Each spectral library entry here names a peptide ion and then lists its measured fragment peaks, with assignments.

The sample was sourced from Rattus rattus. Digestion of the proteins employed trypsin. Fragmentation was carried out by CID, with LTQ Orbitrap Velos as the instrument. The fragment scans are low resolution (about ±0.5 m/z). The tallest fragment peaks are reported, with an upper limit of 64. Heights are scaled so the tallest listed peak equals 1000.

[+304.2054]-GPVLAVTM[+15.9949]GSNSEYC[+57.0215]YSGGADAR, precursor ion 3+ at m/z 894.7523
361.4: I = 153 "y3+"
376.5: I = 110
489.3: I = 245 "y5+"
536.3: I = 90
546.3: I = 390 "y6+"
547.3: I = 136 "y6+ isotope"
558.4: I = 177 "b3+"
574.1: I = 100 "b9++"
633.3: I = 682 "y7+"
634.3: I = 209 "y7+ isotope"
645.5: I = 106
671.6: I = 324 "b4+"
672.5: I = 94 "b4+ isotope"
709.3: I = 125
716.6: I = 173
717.7: I = 247
718.5: I = 167
742.6: I = 504 "b5+"
743.6: I = 133 "b5+ isotope"
773.7: I = 153 "b13-H2O++"
782.7: I = 124 "b13++"
796.4: I = 521 "y8+"
797.6: I = 240
841.6: I = 1000 "b6+"
842.6: I = 267 "b6+ isotope"
855.3: I = 162
859.8: I = 219
863.8: I = 159
864.7: I = 203
868.2: I = 126
921.5: I = 144 "y17++"
938.5: I = 102
942.7: I = 209 "b7+"
943.9: I = 180
944.6: I = 183
956.5: I = 685 "y9+"
957.5: I = 435 "y9+ isotope"
980.4: I = 175
1025.8: I = 267 "b16++"
1060.7: I = 163
1069.3: I = 311 "b17++"
1071.7: I = 154 "b8-H2O+"
1072.6: I = 185
1089.6: I = 243
1090.7: I = 124
1119.5: I = 491 "y10+"
1120.5: I = 322 "y10+ isotope"
1121.6: I = 142
1126.3: I = 178 "b19++"
1127.2: I = 89
1146.8: I = 96 "b9+"
1147.8: I = 93
1161.9: I = 714 "b20++"
1162.5: I = 220
1219.8: I = 144
1233.7: I = 126 "b10+"
1234.7: I = 88 "b10+ isotope"
1248.5: I = 166 "y11+"
1254.9: I = 217 "b22++"
1255.6: I = 111
1299.8: I = 172
1335.6: I = 113 "y12+"
1347.6: I = 106
1563.8: I = 96 "b13+"
Conf.: 99%

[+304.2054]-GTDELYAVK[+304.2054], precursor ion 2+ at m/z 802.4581
305.2: I = 38
362.3: I = 80 "b1+"
445.4: I = 71 "b2-H2O+"
450.5: I = 48
451.3: I = 571 "y1+"
452.4: I = 60 "y1+ isotope"
463.3: I = 54 "b2+"
550.4: I = 195 "a3+ or y2+"
560.4: I = 61 "b3-H2O+"
577.3: I = 47
578.3: I = 769 "b3+"
579.3: I = 125 "b3+ isotope"
621.4: I = 184 "y3+"
622.4: I = 41 "y3+ isotope"
679.4: I = 55 "a4+"
707.4: I = 297 "b4+"
708.4: I = 68 "b4+ isotope"
720.7: I = 39
722.2: I = 58
820.5: I = 297 "b5+"
821.5: I = 103 "b5+ isotope"
897.7: I = 166 "y5+"
898.6: I = 48 "y5+ isotope"
955.6: I = 75 "a6+"
965.6: I = 42 "b6-H2O+"
983.6: I = 344 "b6+"
984.6: I = 119 "b6+ isotope"
1008.6: I = 57 "y6-H2O+"
1026.7: I = 373 "y6+"
1027.7: I = 163 "y6+ isotope"
1036.6: I = 40 "b7-H2O+"
1037.6: I = 37
1053.6: I = 49
1054.6: I = 469 "b7+"
1055.6: I = 188 "b7+ isotope"
1125.7: I = 38 "a8+"
1135.6: I = 55 "b8-H2O+"
1141.6: I = 89 "y7+"
1142.7: I = 58 "y7+ isotope"
1152.7: I = 53
1153.6: I = 616 "b8+"
1154.7: I = 255 "b8+ isotope"
1170.7: I = 100
1171.7: I = 105
1281.7: I = 121
1282.7: I = 79
1298.8: I = 65
1299.7: I = 1000
1300.7: I = 467
1381.8: I = 52
1383.7: I = 124
1384.7: I = 125
1385.7: I = 288
1386.7: I = 117
1440.9: I = 41
1441.8: I = 53
1444.7: I = 42
1456.7: I = 39
1457.8: I = 72
1458.8: I = 70
1459.8: I = 91
1460.9: I = 61
1461.8: I = 47
1462.8: I = 57
Conf.: 99%

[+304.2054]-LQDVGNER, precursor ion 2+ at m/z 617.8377
175.1: I = 48 "y1+"
201.2: I = 90
219.1: I = 48
303.3: I = 58
304.3: I = 54
305.3: I = 50
362.3: I = 83
418.4: I = 231 "b1+"
433.3: I = 60
442.2: I = 283
443.3: I = 108
451.4: I = 53
471.2: I = 130
475.3: I = 97 "y4+"
530.6: I = 46
546.4: I = 166 "b2+"
555.2: I = 54
559.3: I = 242
560.5: I = 82
574.3: I = 1000 "y5+"
575.3: I = 105 "y5+ isotope"
579.5: I = 51
585.5: I = 60
587.4: I = 57
588.5: I = 50
661.4: I = 648 "b3+"
662.4: I = 105 "b3+ isotope"
676.4: I = 88
689.4: I = 145 "y6+"
699.0: I = 51
760.6: I = 55 "b4+"
783.5: I = 56
784.4: I = 52
785.5: I = 285
786.5: I = 95
800.5: I = 120 "b5-NH3+"
817.4: I = 317 "y7+"
818.4: I = 82 "y7+ isotope"
856.6: I = 69
913.5: I = 360 "b6-H2O+"
914.5: I = 136
929.6: I = 141
930.6: I = 593
931.5: I = 271
976.6: I = 128
999.6: I = 77
1016.5: I = 101
1058.7: I = 55
1059.6: I = 157
1060.6: I = 139 "b7+"
1061.6: I = 53 "b7+ isotope"
1070.6: I = 48
1071.7: I = 98
1072.7: I = 65
1073.6: I = 94
1074.6: I = 68
1075.7: I = 96
1077.6: I = 75
1086.7: I = 47
1088.6: I = 74
1089.6: I = 68
1090.6: I = 67
1091.6: I = 52
1092.6: I = 64
Conf.: 98%

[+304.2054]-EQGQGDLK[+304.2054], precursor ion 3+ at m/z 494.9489
186.1: I = 27
201.2: I = 30
219.2: I = 30
221.2: I = 14
281.6: I = 17
282.8: I = 83 "y2++"
297.2: I = 23
305.3: I = 49
310.3: I = 32
314.2: I = 32
318.8: I = 37
340.3: I = 19
358.2: I = 22
359.9: I = 33
365.5: I = 30
368.9: I = 42 "y4++"
374.4: I = 97 "b4++"
388.4: I = 16
393.9: I = 32
402.9: I = 111 "b5++"
423.7: I = 21
433.1: I = 55
434.3: I = 267 "b1+"
435.3: I = 31 "b1+ isotope"
443.1: I = 31
444.0: I = 30
450.5: I = 65
451.4: I = 1000 "y1+"
452.4: I = 142 "y1+ isotope"
458.5: I = 14
460.3: I = 242 "b6++"
461.4: I = 66
468.2: I = 23
469.1: I = 24
502.8: I = 33
507.9: I = 58
516.7: I = 148 "b7++ or y7-H2O++"
517.3: I = 73
525.4: I = 70 "y7++"
544.3: I = 17
562.3: I = 205 "b2+"
563.3: I = 36 "b2+ isotope"
564.4: I = 206 "y2+"
565.4: I = 37 "y2+ isotope"
580.9: I = 30
590.0: I = 83
601.3: I = 19
615.3: I = 31
619.3: I = 49 "b3+"
632.1: I = 26
633.0: I = 56
661.5: I = 14
679.5: I = 68 "y3+"
680.4: I = 14 "y3+ isotope"
718.5: I = 38 "y4-H2O+"
735.8: I = 15
736.5: I = 147 "y4+"
737.4: I = 38 "y4+ isotope"
747.4: I = 94 "b4+"
748.4: I = 20 "b4+ isotope"
804.4: I = 25 "b5+"
902.5: I = 26
919.5: I = 277 "b6+"
920.5: I = 91 "b6+ isotope"
Conf.: 99%

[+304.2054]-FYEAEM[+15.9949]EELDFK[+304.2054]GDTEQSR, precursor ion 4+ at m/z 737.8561
277.2: I = 83
388.3: I = 111
452.4: I = 337
519.4: I = 141 "y4+"
546.4: I = 145
610.9: I = 334 "b7++"
613.0: I = 528 "y8++"
615.3: I = 317 "b2+"
620.3: I = 361 "y5+"
621.3: I = 110 "y5+ isotope"
663.1: I = 124
669.3: I = 421 "y14+++"
675.2: I = 402
675.8: I = 261
676.4: I = 118
677.4: I = 96
686.5: I = 899 "y9++"
687.5: I = 100
695.3: I = 206
696.4: I = 87
706.0: I = 87
743.7: I = 125 "y10++"
744.3: I = 496 "b3+"
745.3: I = 161 "b3+ isotope"
774.2: I = 82 "y7-H2O+"
789.1: I = 214
790.0: I = 172
791.3: I = 92
792.2: I = 794 "y7+"
793.2: I = 256 "y7+ isotope"
800.5: I = 1000 "y11++"
801.4: I = 166
810.5: I = 90
811.2: I = 142
815.3: I = 354 "b4+"
816.2: I = 134 "b4+ isotope"
833.2: I = 94 "y18+++"
847.9: I = 94
853.6: I = 92
855.5: I = 124
856.4: I = 109
862.5: I = 86
863.4: I = 142
864.9: I = 875 "y12++"
865.8: I = 147
876.3: I = 81
881.6: I = 89
882.5: I = 753
898.2: I = 83
904.5: I = 82
910.2: I = 131
911.1: I = 182
920.4: I = 157
929.3: I = 729 "y13++"
930.4: I = 183
944.2: I = 403 "b5+"
945.2: I = 210 "b5+ isotope"
1002.6: I = 284
1003.4: I = 406 "y14++"
1067.4: I = 174 "y15++"
1078.9: I = 107 "b12++"
1091.1: I = 152
1092.1: I = 129
1349.7: I = 104
Conf.: 99%

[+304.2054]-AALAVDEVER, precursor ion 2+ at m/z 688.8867
201.2: I = 39
304.4: I = 59 "y2+"
305.3: I = 35
375.4: I = 35
376.4: I = 408 "b1+"
377.4: I = 39 "b1+ isotope"
403.4: I = 125 "y3+"
417.4: I = 26
419.4: I = 50 "a2+"
446.4: I = 26
447.4: I = 308 "b2+"
448.4: I = 33 "b2+ isotope"
514.3: I = 131 "y4-H2O+"
515.3: I = 36
532.3: I = 613 "y4+"
533.3: I = 119 "y4+ isotope"
560.4: I = 237 "b3+"
561.4: I = 45 "b3+ isotope"
603.3: I = 29
630.6: I = 32
631.5: I = 192 "b4+"
632.5: I = 39 "b4+ isotope"
647.4: I = 109 "y5+"
648.5: I = 26 "y5+ isotope"
662.9: I = 57
730.6: I = 96 "b5+"
731.7: I = 28 "b5+ isotope"
746.5: I = 158 "y6+"
747.5: I = 48 "y6+ isotope"
817.5: I = 380 "y7+"
818.5: I = 129 "y7+ isotope"
844.6: I = 24
845.6: I = 398 "b6+"
846.6: I = 149 "b6+ isotope"
930.6: I = 302 "y8+"
931.6: I = 94 "y8+ isotope"
944.7: I = 29
960.7: I = 31
974.6: I = 135 "b7+"
975.6: I = 41 "b7+ isotope"
1001.6: I = 553 "y9+"
1002.6: I = 254 "y9+ isotope"
1055.6: I = 30 "b8-H2O+"
1072.6: I = 1000
1073.6: I = 548
1074.7: I = 44
1154.6: I = 28
1156.6: I = 56
1157.7: I = 32
1158.6: I = 122
1159.7: I = 74
1202.7: I = 69 "b9+"
1203.7: I = 51 "b9+ isotope"
1214.7: I = 25
1215.7: I = 28
1217.7: I = 24
1228.7: I = 29
1230.7: I = 81
1231.7: I = 44
1232.7: I = 84
1233.7: I = 42
1234.7: I = 50
1235.7: I = 29
1236.7: I = 44
Conf.: 99%